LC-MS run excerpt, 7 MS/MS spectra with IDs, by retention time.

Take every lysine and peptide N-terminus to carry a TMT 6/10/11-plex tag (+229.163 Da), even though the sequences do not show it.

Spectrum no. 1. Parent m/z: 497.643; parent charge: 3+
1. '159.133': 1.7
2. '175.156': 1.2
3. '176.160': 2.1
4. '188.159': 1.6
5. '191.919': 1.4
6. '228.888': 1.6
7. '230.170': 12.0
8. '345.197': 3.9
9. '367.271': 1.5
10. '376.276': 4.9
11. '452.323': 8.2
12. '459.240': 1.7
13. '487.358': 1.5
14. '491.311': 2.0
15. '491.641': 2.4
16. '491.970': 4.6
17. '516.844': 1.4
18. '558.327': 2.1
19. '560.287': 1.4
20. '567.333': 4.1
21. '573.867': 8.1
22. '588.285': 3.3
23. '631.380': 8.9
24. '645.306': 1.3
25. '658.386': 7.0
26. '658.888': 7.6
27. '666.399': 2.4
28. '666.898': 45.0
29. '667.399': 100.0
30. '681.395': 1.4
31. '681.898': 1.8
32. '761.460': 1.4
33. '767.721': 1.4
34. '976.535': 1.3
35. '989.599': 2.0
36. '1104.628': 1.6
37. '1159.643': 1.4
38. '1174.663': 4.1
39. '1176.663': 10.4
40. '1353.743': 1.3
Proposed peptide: DNEGLKK (confidence 99%)
Fragment annotation: 230.170: intact tag | 345.197: b1 | 367.271: y2++ | 376.276: y1 | 452.323: y4++ | 459.240: b2 | 491.641: p-H2O+++ | 491.970: p-NH3+++ | 516.844: y5++ | 558.327: b6++ | 560.287: a3 | 573.867: y6++ | 588.285: b3 | 645.306: b4

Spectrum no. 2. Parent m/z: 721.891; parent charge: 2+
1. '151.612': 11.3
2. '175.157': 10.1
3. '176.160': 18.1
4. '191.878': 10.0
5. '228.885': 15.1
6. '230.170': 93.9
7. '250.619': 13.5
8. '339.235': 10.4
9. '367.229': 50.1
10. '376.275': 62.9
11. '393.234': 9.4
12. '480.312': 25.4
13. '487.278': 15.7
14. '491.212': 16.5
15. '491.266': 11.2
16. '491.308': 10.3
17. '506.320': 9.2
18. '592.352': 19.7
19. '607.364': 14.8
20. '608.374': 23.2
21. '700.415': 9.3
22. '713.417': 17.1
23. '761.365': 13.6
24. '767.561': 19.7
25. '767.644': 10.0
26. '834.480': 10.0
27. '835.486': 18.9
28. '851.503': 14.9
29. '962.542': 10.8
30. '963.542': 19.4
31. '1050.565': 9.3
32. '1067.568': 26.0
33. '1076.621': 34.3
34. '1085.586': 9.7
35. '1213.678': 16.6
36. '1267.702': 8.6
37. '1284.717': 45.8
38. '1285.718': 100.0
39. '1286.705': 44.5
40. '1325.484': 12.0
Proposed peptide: YLTNDSSGK (confidence 90%)
Fragment annotation: 230.170: intact tag | 376.275: y1 | 393.234: b1 | 506.320: b2 | 607.364: b3 | 1050.565: y8

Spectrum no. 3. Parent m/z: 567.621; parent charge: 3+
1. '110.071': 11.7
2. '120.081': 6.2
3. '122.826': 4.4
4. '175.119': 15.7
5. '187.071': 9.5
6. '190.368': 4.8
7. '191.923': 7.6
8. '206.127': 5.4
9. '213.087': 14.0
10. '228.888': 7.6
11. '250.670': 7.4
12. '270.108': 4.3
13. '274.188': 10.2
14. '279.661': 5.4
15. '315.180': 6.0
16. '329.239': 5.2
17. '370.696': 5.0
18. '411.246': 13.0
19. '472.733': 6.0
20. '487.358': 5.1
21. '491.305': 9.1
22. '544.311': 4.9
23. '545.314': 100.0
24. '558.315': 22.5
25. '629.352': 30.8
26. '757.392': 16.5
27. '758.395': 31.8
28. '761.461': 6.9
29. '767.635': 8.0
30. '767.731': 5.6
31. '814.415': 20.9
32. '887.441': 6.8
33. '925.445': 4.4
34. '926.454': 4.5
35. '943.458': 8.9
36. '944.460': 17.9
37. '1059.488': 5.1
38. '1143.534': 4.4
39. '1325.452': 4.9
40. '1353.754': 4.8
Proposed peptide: VTDPDGEEAFHVR (confidence 99%)
Fragment annotation: 110.071: Imm-H | 120.081: Imm-F | 175.119: y1 | 187.071: internal GE | 206.127: y3++ | 213.087: internal DP | 270.108: internal PDG | 274.188: y2 | 279.661: y4++ | 315.180: y5++ | 329.239: b1 | 370.696: y6-H2O++ | 411.246: y3 | 472.733: y8++ | 545.314: b3 | 558.315: y4 | 629.352: y5 | 757.392: b5 | 758.395: y6 | 814.415: b6 | 887.441: y7 | 925.445: b7-H2O | 926.454: y8-H2O | 943.458: b7 | 944.460: y8 | 1059.488: y9 | 1143.534: b9

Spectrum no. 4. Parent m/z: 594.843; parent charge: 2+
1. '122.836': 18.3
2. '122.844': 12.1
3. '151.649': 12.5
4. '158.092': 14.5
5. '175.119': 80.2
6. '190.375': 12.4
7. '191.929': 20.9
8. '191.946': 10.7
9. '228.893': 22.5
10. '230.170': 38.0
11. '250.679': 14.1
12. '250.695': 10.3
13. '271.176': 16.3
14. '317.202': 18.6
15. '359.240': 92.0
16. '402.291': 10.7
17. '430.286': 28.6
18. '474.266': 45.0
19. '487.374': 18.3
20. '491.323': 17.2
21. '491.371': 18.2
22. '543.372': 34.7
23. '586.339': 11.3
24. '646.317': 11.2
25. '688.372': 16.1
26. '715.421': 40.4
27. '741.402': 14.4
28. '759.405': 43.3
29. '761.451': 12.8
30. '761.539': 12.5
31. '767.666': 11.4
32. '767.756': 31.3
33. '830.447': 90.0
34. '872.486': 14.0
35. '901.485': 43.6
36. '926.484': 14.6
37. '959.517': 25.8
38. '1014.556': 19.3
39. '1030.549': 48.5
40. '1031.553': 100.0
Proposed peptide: SLIGDDALR (confidence 99%)
Fragment annotation: 158.092: y1-NH3 | 175.119: y1 | 230.170: intact tag | 271.176: y2-NH3 | 317.202: b1 | 359.240: y3 | 402.291: a2 | 430.286: b2 | 474.266: y4 | 543.372: b3 | 586.339: p-NH3++ | 646.317: y6 | 715.421: b5 | 759.405: y7 | 830.447: b6 | 872.486: y8 | 901.485: b7 | 1014.556: b8

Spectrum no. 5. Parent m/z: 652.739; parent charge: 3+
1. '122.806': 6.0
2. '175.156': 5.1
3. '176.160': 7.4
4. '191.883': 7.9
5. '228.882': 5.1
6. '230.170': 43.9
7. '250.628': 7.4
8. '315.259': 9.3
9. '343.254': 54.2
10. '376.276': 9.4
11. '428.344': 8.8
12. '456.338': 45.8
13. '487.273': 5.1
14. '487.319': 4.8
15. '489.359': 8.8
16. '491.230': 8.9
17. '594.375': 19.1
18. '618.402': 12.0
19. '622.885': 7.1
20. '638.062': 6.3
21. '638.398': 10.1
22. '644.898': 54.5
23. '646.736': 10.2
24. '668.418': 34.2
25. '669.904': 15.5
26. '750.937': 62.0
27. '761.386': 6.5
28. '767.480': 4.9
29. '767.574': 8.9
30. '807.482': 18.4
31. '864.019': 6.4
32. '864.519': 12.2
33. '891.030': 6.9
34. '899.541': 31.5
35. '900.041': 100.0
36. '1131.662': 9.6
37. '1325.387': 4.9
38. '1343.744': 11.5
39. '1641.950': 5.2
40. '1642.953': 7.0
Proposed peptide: LLPDTPKDELK (confidence 99%)
Fragment annotation: 230.170: intact tag | 315.259: a1 | 343.254: b1 | 376.276: y1 | 428.344: a2 | 456.338: b2 | 489.359: y2 | 594.375: y6++ | 618.402: y3 | 644.898: y7++ | 646.736: p-H2O+++ | 668.418: b4 | 669.904: b8++ | 750.937: y9++ | 807.482: y10++

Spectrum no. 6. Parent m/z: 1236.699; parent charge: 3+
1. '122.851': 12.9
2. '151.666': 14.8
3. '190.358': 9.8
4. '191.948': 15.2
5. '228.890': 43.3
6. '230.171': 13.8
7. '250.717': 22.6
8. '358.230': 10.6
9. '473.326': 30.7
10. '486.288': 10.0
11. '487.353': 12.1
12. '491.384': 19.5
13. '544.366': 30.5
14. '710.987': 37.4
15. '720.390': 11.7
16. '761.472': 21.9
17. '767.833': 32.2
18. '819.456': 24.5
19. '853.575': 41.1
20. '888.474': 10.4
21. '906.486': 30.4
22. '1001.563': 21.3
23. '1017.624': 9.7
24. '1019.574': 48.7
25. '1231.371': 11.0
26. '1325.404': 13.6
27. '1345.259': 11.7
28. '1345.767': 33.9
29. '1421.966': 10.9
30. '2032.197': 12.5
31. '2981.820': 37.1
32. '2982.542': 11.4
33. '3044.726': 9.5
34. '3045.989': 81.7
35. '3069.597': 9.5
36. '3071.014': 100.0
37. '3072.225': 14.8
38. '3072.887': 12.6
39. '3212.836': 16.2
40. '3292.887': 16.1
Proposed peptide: QGASFVSIPQDVTDSPVNSEPIKPLVAPK (confidence 90%)
Fragment annotation: 230.171: intact tag | 358.230: b1 | 473.326: y2 | 486.288: b3 | 544.366: y3 | 710.987: y9++ | 720.390: b5 | 819.456: b6 | 853.575: y6 | 888.474: b7-H2O | 906.486: b7 | 1001.563: b8-H2O | 1017.624: y15++ | 1019.574: b8 | 1345.259: y21++ | 1345.767: y21++ iso1

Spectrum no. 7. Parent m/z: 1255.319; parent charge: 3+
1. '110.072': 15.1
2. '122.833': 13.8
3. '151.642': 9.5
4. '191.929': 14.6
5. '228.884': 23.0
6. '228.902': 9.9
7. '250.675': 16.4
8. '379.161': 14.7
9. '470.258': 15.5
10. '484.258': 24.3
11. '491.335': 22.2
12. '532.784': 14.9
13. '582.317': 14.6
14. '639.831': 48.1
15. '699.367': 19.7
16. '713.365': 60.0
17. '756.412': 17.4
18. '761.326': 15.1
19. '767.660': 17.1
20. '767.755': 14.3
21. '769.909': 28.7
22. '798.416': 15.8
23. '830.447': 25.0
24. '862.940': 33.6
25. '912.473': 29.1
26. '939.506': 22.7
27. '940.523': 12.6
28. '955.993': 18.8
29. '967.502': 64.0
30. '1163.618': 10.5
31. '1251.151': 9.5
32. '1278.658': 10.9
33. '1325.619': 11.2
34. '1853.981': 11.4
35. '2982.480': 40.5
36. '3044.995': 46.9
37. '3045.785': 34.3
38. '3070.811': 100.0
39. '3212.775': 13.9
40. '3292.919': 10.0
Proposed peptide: IEEATGHPVDFIGEVSPSLGVHTGPGLIGATVQSY (confidence 90%)
Fragment annotation: 110.072: Imm-H | 379.161: y3-H2O | 484.258: b7++ | 532.784: b8++ | 582.317: b9++ | 639.831: b10++ | 713.365: b11++ | 769.909: b12++ | 798.416: b13++ | 830.447: b6 | 862.940: b14++ | 912.473: b15++ | 939.506: a7 | 955.993: b16++ | 967.502: b7 | 1163.618: b9 | 1251.151: b22++ | 1278.658: b10 | 1853.981: y19

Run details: The sample was sourced from Lacticaseibacillus rhamnosus. Vesicles lysed in 8 M urea, reduced with DTT, alkylated with iodoacetamide, trypsin digested, C18 desalted, TMT 6-plex labelled and pooled; nano-LC on PepMap C18 50 cm, 180 min gradient, Orbitrap Exploris 480. Sample details: strain: BS-Pro-8 (KCTC 15876BP); material: bacterial vesicles (extracellular vesicles and cell-derived vesicles, pooled); method: TMT 6-plex, nano-LC C18, Orbitrap Exploris 480; tmt channels: extracellular vesicles and cell-derived vesicles. Digested with trypsin. Fragmented using HCD.